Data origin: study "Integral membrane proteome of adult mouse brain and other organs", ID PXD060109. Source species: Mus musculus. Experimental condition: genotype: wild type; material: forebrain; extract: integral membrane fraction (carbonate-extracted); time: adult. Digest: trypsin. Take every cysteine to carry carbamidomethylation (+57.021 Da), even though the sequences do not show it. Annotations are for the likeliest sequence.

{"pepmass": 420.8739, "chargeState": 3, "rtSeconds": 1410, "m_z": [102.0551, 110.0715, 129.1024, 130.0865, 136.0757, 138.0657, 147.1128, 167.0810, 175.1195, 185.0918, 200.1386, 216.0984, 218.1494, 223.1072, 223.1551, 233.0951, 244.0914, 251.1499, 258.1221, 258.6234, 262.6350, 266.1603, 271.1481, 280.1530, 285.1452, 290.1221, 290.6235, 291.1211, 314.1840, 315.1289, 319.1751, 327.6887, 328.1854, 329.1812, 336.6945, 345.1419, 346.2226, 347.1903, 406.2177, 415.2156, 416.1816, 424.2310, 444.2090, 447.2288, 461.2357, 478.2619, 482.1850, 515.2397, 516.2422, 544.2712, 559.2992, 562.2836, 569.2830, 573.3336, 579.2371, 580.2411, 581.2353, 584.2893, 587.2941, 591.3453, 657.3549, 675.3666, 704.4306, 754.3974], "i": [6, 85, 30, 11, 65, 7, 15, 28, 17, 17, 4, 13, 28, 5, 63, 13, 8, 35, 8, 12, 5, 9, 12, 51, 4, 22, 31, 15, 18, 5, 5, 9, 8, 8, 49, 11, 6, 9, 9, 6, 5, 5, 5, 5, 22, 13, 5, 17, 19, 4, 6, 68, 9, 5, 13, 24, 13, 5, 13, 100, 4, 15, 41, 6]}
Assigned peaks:
175.1195,y1 +R
447.2288,y4 +SAN
584.2893,y5 +H
754.3974,y7 +AV
233.0951,b2-H2O
223.1072,a2
110.0715,immonium H
136.0757,immonium Y
Peptide matches:
* YSNAAAVHSANR (90%)
Share of listed intensity explained: 17% | Backbone bonds with an ion: 4 of 11 | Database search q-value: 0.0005 | From protein: Transmembrane protein 163 (Tmem163, Q8C996) | Observed mass: 1259.600 Da
Probably mixed in: HKGTYLTNEAK (3+), giving y1 147.1128, y2 218.1494, b2 266.1603, y3 347.1903, b4 424.2310, y4 461.2357, y5 562.2836, b5 587.2941, y6 675.3666